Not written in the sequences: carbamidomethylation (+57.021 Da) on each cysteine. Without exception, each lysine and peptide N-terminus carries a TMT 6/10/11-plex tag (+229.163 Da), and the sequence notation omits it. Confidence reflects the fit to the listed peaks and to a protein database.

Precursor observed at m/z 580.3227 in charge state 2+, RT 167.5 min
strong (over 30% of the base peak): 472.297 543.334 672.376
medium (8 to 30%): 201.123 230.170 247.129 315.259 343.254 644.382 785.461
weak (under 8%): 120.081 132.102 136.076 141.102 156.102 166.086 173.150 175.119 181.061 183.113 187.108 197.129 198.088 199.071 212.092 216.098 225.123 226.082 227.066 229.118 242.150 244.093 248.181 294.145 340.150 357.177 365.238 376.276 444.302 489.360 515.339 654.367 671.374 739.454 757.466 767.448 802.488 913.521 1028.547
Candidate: IEAELQDI
Posterior probability: 65%
Alternatives: LEAELQDI (confidence 30%)
The sequence fits with Ile and with Leu.
Measured neutral mass: 1158.631 Da
Peak identities (first sequence): 132.102 = y1, 216.098 = internal-QD-CO, 229.118 = y2-H2O, 230.170 = whole tag, 242.150 = internal-LQ, 244.093 = internal-QD, 247.129 = y2, 315.259 = a1, 343.254 = b1, 357.177 = y3-H2O, 444.302 = a2, 472.297 = b2, 515.339 = a3, 543.334 = b3, 644.382 = a4, 654.367 = b4-H2O, 672.376 = b4, 757.466 = a5, 767.448 = b5-H2O, 785.461 = b5, 913.521 = b6, 1028.547 = b7

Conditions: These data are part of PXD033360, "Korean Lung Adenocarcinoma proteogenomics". Source organism: Homo sapiens. Conditions of this sample: material: lung tissue; clinical group: never-smoker lung adenocarcinoma without EGFR or ALK alteration; extract: tryptic peptides, high-pH reversed-phase fraction, global proteome; fraction: 12. Proteins were subjected to digestion with trypsin. Note that the data were acquired on Q Exactive with HCD fragmentation.